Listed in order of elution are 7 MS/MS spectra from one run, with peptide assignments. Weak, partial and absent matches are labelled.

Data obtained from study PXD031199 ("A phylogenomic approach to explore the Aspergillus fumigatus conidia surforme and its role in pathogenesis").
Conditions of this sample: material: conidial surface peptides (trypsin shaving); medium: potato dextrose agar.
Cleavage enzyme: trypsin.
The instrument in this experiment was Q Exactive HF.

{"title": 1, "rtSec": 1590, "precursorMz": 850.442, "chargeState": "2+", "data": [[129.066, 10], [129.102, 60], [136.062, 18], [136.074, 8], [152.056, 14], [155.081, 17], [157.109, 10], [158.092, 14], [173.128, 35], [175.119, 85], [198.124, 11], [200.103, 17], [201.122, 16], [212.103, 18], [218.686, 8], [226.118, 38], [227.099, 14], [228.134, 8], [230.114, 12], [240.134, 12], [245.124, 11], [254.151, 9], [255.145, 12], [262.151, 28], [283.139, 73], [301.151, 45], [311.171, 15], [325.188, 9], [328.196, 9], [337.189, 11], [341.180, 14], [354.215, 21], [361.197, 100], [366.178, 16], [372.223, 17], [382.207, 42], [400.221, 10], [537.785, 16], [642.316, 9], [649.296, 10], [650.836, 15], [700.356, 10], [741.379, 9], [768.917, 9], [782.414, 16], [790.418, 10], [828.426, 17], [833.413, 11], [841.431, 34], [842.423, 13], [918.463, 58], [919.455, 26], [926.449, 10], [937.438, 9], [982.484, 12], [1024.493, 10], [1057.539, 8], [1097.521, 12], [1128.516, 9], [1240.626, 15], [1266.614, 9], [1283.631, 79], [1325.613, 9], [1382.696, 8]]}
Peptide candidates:
#1 AGATVPERPSSQGSISR [0.99]
Bonds covered: 8 of 16
Marked peaks: 175.119 [y1]; 1283.631 [y12-NH3]; 283.139 [b4-H2O]; 918.463 [y9]; 301.151 [b4]; 382.207 [b5-H2O]; 173.128 [internal TV-CO]; 841.431 [prec-H2O^2]; 262.151 [y2]; 212.103 [internal GAT-H2O]; 200.103 [b3]; 372.223 [a5]; 782.414 [b8]; 537.785 [y10^2]; 201.122 [internal TV]; 650.836 [y12^2]; 158.092 [y1-NH3]; 230.114 [internal GAT]; 245.124 [y2-NH3]; 157.109 [y1-H2O]; 129.066 [b2]; 400.221 [b5]; 642.316 [y12-NH3^2]; 1382.696 [y13-NH3]; 1057.539 [y10-NH3]

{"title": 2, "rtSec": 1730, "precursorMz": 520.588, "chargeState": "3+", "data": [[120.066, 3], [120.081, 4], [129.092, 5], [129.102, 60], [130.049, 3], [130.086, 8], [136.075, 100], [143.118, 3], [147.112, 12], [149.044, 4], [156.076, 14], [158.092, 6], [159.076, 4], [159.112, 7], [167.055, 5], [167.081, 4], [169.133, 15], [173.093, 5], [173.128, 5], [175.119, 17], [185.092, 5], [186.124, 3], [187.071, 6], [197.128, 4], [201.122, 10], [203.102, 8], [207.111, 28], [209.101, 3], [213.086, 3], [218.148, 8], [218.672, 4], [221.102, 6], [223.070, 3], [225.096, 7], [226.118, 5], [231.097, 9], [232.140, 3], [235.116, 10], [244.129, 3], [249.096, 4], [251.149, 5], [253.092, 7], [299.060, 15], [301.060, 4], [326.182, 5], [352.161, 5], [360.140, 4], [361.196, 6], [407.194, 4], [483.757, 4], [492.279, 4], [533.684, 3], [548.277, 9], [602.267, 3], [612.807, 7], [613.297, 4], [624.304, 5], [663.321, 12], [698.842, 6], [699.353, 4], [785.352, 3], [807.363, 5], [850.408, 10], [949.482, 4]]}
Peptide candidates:
#1 YATEEVSRTQYGR [0.99]
Bonds covered: 8 of 12
Marked peaks: 136.075 [imm Y]; 207.111 [a2]; 175.119 [y1]; 663.321 [y11^2]; 850.408 [y7-NH3]; 548.277 [y9^2]; 612.807 [y10^2]; 698.842 [y12^2]; 158.092 [y1-NH3]; 624.304 [y5]; 483.757 [y8^2]; 360.140 [internal TEE]; 949.482 [y8-NH3]; 232.140 [y2]

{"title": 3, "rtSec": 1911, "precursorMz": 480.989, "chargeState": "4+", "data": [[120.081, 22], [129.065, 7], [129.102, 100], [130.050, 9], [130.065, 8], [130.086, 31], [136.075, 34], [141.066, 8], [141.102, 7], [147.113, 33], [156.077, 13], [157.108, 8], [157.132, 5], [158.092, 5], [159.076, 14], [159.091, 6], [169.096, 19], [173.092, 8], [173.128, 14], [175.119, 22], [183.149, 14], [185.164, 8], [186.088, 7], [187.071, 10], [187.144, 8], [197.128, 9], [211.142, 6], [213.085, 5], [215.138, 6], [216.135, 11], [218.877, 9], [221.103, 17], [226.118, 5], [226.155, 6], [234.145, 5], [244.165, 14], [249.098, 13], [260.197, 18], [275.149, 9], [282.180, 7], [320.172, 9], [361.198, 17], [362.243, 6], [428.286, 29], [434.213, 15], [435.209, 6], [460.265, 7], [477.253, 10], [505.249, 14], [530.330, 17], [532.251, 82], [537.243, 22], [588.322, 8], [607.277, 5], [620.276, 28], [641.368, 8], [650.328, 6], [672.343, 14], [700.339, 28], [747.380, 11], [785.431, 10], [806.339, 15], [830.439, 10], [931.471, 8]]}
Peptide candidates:
#1 RYNADADALTGDQPASKK [0.99]
Bonds covered: 10 of 17
Marked peaks: 129.102 [y1-H2O]; 136.075 [imm Y]; 147.113 [y1]; 130.086 [y1-NH3]; 700.339 [y14-NH3^2]; 620.276 [b5]; 530.330 [y5]; 434.213 [b3]; 806.339 [b7]; 505.249 [b4]; 477.253 [a4]; 830.439 [y8]; 320.172 [b2]; 931.471 [y9]; 641.368 [y6-NH3]; 362.243 [y3]

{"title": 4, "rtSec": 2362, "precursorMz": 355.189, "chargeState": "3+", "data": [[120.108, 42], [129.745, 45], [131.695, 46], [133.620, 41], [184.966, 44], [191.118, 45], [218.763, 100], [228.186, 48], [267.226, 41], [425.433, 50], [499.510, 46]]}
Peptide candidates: unassigned

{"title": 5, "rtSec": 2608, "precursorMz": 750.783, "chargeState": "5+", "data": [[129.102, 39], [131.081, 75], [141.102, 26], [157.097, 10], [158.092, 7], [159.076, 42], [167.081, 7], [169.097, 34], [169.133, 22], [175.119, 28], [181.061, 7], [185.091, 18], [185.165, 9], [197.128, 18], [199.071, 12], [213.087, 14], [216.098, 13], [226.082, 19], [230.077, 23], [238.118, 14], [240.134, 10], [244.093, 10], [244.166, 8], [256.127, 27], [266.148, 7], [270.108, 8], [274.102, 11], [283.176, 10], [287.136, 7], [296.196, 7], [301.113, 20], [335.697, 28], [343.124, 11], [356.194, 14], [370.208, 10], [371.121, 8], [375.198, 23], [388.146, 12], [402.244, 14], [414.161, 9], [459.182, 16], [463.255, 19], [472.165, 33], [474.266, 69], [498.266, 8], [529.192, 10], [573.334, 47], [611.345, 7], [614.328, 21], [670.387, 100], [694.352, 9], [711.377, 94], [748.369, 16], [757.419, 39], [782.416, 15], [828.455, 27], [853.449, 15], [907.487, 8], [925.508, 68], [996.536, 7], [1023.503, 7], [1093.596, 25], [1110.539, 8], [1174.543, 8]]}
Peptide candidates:
#1 SADNASPSIKTSPWQQKEEAKSQASPAPASPVVAER [0.90]
Bonds covered: 14 of 35
Marked peaks: 670.387 [y6]; 131.081 [a2]; 474.266 [y4]; 925.508 [y9]; 573.334 [y5]; 159.076 [b2]; 757.419 [y7]; 169.097 [internal PA]; 335.697 [y6^2]; 175.119 [y1]; 828.455 [y8]; 256.127 [internal ASP]; 141.102 [internal PA-CO]; 1093.596 [y11]; 375.198 [y3]; 230.077 [internal DN]; 169.133 [internal PV-CO]; 301.113 [internal ADN]; 463.255 [y9^2]; 185.091 [internal SP]; 197.128 [internal PV]; 459.182 [b5]; 238.118 [internal ASP-H2O]; 216.098 [internal SQ]; 388.146 [b4]; 274.102 [b3]; 529.192 [b6-NH3]; 370.208 [y7-H2O^2]; 157.097 [internal SP-CO]; 240.134 [internal APA]; 371.121 [b4-NH3]; 996.536 [y10]; 296.196 [internal PVV]; 287.136 [y2-NH3]; 167.081 [internal SP-H2O]; 266.148 [internal PAP]; 158.092 [y1-NH3]

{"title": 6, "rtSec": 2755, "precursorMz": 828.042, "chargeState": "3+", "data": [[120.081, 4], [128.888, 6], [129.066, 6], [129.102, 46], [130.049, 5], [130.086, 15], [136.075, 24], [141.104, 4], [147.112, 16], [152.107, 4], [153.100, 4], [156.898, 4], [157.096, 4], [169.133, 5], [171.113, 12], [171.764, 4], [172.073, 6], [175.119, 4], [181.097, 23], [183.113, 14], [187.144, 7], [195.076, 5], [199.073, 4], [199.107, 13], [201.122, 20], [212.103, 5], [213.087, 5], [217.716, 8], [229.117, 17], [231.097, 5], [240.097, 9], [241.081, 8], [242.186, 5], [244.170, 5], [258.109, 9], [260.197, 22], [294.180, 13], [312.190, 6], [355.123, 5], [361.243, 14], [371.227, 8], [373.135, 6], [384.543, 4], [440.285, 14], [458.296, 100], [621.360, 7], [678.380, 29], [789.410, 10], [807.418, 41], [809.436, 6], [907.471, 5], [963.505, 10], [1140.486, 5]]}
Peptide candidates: no confident match

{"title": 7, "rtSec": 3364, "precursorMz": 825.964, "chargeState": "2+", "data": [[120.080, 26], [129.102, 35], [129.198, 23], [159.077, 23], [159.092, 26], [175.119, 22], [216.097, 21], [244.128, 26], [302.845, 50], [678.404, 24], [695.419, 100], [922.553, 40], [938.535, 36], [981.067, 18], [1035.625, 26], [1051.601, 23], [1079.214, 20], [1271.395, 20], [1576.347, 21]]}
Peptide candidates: none found